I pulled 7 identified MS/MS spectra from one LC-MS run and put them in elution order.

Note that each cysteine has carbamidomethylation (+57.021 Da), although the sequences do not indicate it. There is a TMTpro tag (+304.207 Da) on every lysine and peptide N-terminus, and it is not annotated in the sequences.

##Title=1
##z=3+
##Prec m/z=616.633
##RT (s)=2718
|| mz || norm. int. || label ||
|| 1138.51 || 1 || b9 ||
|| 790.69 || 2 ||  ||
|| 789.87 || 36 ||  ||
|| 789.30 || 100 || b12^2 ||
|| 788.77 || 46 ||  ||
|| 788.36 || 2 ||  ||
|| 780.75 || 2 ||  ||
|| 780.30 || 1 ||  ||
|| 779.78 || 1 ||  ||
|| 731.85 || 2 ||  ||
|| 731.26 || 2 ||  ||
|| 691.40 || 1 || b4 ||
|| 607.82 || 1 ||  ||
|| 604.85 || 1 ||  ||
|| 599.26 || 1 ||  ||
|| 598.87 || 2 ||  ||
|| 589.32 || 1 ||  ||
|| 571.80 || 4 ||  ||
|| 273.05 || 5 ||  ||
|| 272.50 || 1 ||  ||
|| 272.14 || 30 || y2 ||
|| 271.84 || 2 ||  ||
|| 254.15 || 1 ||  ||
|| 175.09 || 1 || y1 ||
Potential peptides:
1. AVSESTGSDWHDPR	0.90

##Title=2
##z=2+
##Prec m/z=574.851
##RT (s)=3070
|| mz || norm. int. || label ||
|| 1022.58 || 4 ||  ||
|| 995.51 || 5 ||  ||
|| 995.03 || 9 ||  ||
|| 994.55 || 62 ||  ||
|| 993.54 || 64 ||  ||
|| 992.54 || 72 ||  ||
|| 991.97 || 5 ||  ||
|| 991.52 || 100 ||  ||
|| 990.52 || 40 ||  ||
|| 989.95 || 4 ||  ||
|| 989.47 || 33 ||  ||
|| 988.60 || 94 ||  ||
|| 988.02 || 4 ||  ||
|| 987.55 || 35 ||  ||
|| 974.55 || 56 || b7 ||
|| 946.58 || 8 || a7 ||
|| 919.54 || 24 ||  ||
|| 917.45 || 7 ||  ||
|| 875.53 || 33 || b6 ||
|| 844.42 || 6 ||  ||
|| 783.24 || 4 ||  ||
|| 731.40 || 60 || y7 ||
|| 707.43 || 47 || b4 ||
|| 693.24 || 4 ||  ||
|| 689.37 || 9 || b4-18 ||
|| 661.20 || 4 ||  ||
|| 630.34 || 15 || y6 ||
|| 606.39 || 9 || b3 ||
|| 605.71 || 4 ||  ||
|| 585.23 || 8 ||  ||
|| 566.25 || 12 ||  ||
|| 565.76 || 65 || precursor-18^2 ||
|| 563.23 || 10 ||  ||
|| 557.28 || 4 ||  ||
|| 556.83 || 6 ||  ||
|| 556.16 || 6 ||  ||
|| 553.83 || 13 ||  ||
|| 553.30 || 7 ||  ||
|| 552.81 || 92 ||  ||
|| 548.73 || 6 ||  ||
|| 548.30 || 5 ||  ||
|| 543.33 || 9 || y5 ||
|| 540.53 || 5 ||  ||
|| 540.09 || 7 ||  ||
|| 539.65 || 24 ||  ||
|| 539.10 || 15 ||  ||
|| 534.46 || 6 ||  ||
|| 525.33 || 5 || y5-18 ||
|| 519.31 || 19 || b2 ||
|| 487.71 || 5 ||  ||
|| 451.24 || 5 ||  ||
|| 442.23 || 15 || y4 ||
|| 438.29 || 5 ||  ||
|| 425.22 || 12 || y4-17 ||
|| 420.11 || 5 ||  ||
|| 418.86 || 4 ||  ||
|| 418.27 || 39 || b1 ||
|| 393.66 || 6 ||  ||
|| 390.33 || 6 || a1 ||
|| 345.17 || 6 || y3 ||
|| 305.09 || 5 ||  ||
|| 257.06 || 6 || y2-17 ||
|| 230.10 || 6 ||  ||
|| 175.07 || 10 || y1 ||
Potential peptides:
1. LTSTPAVR	0.99

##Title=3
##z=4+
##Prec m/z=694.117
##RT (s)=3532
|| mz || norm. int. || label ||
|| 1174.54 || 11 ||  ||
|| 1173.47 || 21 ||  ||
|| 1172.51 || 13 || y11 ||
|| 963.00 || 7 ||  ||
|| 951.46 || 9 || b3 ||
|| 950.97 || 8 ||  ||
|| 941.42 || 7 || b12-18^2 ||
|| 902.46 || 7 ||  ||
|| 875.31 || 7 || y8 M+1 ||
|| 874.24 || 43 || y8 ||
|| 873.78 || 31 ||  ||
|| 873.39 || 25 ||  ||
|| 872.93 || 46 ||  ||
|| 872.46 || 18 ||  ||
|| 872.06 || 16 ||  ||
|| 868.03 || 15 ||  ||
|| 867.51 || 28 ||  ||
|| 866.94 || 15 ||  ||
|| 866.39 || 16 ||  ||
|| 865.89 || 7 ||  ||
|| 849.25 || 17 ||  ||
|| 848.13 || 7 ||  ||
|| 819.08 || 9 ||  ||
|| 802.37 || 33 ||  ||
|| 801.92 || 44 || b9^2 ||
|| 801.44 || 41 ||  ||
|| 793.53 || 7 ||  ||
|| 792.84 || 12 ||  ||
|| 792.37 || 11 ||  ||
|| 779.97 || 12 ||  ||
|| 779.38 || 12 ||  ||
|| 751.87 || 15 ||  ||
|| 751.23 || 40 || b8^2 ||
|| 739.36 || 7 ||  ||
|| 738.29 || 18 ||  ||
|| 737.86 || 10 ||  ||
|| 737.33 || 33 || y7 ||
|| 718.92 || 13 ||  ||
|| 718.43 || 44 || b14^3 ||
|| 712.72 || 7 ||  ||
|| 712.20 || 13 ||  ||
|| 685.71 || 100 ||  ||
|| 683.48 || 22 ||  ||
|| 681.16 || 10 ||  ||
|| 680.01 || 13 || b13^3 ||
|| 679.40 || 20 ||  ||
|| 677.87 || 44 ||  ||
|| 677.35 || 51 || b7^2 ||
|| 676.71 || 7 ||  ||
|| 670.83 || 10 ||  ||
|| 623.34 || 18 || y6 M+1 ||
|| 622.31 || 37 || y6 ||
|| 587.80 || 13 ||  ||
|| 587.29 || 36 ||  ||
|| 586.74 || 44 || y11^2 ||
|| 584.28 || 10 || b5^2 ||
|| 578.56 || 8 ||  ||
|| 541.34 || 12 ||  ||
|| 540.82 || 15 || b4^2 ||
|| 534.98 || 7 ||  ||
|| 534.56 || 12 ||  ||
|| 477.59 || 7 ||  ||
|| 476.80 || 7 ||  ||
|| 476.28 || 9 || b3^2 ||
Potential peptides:
1. TKLESGEFTPSNHDGTAAFR	0.99

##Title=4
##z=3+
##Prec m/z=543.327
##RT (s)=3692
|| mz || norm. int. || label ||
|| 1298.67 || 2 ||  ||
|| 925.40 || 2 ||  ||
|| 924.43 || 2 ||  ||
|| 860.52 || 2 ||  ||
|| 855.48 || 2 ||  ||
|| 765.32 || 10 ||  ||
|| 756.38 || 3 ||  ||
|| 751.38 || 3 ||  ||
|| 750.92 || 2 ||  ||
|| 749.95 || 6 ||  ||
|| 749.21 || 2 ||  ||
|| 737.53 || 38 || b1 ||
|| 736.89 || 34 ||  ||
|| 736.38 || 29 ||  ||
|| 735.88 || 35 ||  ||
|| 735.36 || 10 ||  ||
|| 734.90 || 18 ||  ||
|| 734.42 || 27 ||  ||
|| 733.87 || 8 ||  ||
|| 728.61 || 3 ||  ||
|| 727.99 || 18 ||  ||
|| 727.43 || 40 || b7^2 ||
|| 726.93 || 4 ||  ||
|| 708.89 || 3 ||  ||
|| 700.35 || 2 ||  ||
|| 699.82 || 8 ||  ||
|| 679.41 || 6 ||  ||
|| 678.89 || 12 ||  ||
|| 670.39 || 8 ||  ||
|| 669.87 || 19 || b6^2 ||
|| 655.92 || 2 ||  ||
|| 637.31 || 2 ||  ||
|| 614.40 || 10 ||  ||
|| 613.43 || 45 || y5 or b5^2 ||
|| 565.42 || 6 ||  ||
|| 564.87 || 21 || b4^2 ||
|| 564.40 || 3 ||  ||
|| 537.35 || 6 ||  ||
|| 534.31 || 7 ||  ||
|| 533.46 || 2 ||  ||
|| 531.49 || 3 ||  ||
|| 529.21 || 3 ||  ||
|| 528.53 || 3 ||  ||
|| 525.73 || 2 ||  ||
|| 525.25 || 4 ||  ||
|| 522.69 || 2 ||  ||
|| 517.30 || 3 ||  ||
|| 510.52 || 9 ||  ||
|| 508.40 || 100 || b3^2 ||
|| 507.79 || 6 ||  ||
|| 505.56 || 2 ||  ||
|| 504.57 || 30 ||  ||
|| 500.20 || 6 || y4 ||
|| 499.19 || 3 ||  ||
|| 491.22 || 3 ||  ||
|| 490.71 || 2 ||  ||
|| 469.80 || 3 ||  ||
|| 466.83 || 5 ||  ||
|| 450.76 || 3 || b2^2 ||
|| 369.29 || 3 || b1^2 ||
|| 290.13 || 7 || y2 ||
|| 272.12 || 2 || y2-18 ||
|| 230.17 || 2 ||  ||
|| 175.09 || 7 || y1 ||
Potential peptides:
1. KYDIPLDR	0.99

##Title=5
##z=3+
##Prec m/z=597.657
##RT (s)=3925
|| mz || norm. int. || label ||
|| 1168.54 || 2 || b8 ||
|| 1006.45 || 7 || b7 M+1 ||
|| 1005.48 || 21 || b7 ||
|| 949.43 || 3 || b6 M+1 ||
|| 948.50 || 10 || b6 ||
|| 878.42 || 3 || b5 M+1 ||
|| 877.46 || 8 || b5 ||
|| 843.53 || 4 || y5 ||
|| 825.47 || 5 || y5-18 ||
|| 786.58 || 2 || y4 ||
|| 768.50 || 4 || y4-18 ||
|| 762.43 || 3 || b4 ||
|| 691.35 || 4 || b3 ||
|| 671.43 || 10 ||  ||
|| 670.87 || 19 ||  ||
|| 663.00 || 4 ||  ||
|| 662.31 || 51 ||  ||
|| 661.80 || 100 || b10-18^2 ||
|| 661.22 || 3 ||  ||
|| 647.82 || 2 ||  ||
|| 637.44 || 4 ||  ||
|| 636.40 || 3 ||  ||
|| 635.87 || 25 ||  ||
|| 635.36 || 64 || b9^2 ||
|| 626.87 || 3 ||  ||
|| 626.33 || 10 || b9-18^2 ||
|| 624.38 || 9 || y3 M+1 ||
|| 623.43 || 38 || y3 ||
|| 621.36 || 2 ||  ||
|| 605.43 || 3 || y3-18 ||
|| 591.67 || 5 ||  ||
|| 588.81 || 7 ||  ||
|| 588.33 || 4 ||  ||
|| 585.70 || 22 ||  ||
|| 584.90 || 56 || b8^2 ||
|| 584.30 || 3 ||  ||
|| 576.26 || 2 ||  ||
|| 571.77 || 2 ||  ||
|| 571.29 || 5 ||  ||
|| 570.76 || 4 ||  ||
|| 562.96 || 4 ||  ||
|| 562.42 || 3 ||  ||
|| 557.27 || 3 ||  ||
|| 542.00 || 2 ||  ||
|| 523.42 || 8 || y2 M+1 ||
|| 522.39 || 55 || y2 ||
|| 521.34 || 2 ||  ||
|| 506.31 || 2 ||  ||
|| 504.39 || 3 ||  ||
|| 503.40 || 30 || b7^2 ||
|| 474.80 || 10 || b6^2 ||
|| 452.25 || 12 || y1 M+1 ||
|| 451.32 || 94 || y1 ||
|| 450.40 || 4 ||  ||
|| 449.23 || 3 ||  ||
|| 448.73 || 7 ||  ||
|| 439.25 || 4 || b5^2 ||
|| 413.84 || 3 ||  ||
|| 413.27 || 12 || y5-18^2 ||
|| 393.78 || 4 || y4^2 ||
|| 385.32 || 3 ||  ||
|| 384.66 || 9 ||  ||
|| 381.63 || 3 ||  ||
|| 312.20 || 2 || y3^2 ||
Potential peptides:
1. EAWADAGYTAK	0.99

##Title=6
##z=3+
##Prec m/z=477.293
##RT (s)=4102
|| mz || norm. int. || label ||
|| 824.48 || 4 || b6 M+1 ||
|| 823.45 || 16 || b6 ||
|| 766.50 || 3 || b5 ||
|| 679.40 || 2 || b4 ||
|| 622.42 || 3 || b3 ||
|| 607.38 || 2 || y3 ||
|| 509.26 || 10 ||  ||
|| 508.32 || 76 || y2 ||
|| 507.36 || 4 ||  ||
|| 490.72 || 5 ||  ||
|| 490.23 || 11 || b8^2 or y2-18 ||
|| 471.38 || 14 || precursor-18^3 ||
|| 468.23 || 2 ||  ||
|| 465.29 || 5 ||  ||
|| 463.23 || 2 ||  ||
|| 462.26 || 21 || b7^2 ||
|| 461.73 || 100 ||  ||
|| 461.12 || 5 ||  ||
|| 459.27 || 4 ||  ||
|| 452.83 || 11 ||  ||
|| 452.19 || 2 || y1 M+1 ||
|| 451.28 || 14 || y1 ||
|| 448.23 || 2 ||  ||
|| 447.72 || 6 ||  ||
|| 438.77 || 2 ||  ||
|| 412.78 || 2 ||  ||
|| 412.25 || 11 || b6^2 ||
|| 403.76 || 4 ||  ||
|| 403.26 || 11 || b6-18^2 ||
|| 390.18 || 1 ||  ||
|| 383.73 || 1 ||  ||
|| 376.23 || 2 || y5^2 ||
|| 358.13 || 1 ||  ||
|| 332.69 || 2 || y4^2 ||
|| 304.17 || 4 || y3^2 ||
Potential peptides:
1. GFLGSGVGK	0.99

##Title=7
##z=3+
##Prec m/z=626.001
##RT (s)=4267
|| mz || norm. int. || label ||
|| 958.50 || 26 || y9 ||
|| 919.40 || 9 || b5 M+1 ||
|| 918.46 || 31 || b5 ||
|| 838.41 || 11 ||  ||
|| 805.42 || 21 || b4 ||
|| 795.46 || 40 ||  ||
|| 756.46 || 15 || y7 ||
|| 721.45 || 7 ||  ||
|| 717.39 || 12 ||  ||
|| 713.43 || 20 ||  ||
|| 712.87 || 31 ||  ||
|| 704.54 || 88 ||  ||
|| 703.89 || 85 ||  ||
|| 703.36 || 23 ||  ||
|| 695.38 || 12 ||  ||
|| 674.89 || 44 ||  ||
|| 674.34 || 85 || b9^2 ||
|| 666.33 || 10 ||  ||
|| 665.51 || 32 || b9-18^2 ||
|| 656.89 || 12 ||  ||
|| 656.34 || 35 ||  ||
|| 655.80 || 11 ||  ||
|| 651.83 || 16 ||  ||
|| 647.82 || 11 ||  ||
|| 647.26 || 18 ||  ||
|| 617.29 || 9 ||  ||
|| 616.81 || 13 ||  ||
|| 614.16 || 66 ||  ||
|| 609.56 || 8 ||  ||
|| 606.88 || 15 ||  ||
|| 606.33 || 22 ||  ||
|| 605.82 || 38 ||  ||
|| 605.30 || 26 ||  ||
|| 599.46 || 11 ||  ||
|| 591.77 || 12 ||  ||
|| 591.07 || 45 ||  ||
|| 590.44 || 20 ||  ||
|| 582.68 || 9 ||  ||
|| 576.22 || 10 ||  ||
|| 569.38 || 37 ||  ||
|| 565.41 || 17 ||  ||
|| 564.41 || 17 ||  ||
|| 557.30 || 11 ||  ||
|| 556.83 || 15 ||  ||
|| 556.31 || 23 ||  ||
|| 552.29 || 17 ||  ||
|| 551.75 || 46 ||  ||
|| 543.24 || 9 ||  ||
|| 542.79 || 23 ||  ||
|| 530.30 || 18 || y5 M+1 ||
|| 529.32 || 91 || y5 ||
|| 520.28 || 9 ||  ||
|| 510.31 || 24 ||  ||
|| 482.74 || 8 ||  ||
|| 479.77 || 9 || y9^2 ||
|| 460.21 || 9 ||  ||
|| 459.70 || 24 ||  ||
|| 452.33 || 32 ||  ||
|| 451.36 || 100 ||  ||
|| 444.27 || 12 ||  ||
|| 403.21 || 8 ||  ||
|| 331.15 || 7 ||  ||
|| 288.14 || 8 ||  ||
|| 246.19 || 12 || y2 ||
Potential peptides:
1. AENWITTQVPADAR	0.90

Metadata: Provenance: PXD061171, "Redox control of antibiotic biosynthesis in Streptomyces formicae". Sample from Streptomyces formicae. Sample conditions: material: whole-cell biomass; medium: SFM agar; time: 5 days growth. Digestion: trypsin. Instrument: Orbitrap Eclipse (fragmentation by CID). Fragment masses are of low resolution, good to about 0.5 m/z.